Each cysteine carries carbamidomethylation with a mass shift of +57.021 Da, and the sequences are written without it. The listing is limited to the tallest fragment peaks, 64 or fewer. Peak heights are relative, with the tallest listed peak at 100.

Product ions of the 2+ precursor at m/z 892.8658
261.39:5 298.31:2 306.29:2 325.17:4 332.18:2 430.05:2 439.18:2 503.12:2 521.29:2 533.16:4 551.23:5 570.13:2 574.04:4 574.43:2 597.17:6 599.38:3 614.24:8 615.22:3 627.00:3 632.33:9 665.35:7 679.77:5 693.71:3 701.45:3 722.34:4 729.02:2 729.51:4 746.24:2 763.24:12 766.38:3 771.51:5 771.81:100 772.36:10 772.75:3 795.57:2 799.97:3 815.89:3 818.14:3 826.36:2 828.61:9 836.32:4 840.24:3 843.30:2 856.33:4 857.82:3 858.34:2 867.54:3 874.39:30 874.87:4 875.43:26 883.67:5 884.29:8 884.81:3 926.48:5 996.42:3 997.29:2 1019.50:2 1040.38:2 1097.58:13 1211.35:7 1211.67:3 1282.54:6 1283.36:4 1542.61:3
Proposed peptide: LEPYANGNCNTCSER (0.99)
PTMs: only the fixed ones
Elemental formula: C70H109N23O28S2
Theoretical neutral mass: 1783.7254 Da
Precursor error: -4.7 ppm
Intensity explained: 43%
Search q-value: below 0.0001
Measured neutral mass: 1783.717 Da
Fragment assignments: 551.23 y4; 766.38 y6; 926.48 y7; 1040.38 y8; 1097.58 y9; 1211.35 y10; 1282.54 y11; 1542.61 y13; 771.81 y13++; 836.32 y14++; 503.12 b4; 574.43 b5; 1019.50 b9; 533.16 y4-H2O; 763.24 y13-H2O++ or y13-NH3++; 1283.36 y11 iso1

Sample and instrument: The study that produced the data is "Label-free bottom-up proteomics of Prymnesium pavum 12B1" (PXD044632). The sample derives from Prymnesium parvum. Experimental condition: strain: 12B1; material: lyophilized cell pellet; extract: tryptic peptides (urea/SDS lysate). Enzyme used for proteolysis: trypsin. Fragmentation: CID; instrument: Orbitrap Fusion. Fragment masses are of low resolution, good to about 0.5 m/z.